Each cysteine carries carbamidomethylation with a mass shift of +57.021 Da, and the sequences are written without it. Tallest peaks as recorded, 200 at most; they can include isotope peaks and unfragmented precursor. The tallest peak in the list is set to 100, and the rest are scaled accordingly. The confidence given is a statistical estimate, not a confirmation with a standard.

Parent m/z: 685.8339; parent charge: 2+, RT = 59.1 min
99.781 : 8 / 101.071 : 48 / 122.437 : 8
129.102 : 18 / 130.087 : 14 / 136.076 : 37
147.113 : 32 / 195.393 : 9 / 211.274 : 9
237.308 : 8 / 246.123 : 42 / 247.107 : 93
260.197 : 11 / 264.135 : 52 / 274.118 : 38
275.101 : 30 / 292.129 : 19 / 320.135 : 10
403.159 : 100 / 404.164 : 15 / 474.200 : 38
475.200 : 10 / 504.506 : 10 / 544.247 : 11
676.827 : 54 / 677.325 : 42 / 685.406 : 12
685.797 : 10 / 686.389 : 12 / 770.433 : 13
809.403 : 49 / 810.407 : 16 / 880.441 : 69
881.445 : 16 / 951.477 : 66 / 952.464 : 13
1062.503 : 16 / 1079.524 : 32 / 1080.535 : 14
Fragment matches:
* 101.071 = a1
* 129.102 = y1-H2O
* 130.087 = y1-NH3
* 136.076 = immonium Y
* 147.113 = y1
* 260.197 = y2
* 264.135 = a2
* 274.118 = b2-H2O
* 275.101 = b2-NH3
* 292.129 = b2
* 403.159 = b3-NH3
* 404.164 = b3-NH3 isotope
* 474.200 = b4-NH3
* 475.200 = b4-NH3 isotope
* 544.247 = b5-H2O
* 676.827 = precursor-H2O++
* 677.325 = precursor-H2O++ isotope
* 809.403 = y6
* 810.407 = y6 isotope
* 880.441 = y7
* 881.445 = y7 isotope
* 951.477 = y8
* 1062.503 = y9-NH3
Rank 1: QYQAAYEQELK - 0.99
Molecular formula: C61H91N15O21
Precursor error: +1.4 ppm
Intensity explained: 73%
Backbone bonds with an ion: 6 of 10
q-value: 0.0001
From protein: Annexin A3 (Anxa3, O35639)

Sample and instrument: Sample species: Mus musculus. Sample details: strain: 4T1; tumor type: breast cancer; extract: membrane-enriched fraction. The proteins had been digested by trypsin. Which instrument and fragmentation? Q Exactive and HCD.